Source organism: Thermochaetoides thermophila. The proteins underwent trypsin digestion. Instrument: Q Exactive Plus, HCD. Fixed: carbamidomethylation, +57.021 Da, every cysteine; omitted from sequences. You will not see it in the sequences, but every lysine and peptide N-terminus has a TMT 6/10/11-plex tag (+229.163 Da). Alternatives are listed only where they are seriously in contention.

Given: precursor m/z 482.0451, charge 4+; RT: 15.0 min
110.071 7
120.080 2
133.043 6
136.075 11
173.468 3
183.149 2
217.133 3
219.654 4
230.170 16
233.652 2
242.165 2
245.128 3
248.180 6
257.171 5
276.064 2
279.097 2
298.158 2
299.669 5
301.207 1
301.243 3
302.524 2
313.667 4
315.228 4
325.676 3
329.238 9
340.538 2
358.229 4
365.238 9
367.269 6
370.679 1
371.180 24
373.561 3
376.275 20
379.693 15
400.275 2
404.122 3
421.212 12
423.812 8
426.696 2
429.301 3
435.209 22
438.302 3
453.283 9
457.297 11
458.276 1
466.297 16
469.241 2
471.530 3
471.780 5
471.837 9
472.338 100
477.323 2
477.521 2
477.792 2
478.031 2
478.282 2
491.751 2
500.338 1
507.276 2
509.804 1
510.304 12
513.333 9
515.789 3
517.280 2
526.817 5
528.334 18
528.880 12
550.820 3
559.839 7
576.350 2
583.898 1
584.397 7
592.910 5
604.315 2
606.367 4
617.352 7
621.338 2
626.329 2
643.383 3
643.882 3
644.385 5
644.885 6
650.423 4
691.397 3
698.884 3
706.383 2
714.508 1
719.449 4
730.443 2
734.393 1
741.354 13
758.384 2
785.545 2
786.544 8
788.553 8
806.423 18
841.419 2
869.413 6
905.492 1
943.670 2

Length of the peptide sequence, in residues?
The peptide is 10 residues long.

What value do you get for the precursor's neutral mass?
Using (m/z − 1.00728) × 4, the mass is 1924.151 Da.

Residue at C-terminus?
Lysine [K].

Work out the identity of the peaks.
376.275 (y1 +K), 367.269 (y2^2+ +K), 423.812 (y3^2+ +L), 943.670 (y4 +P), 472.338 (y4^2+), 315.228 (y4^3+), 528.880 (y5^2+ +L), 592.910 (y6^2+ +Q), 650.423 (y7^2+ +D), 730.443 (y8^2+ +C), 329.238 (b1 +V), 466.297 (b2 +H), 233.652 (b2^2+), 626.329 (b3 +C), 313.667 (b3^2+), 741.354 (b4 +D), 371.180 (b4^2+), 869.413 (b5 +Q), 435.209 (b5^2+), 491.751 (b6^2+ +L), 584.397 (y6-NH3^2+), 426.696 (b5-NH3^2+), 301.243 (a1), 438.302 (a2), 841.419 (a5), 477.792 (parent-NH3^4+), 276.064 (int CD), 404.122 (int CDQ), 110.071 (immonium H), 133.043 (immonium C(cam)), 230.170 (tag ion)

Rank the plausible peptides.
VHCDQLPLKK, probability 99%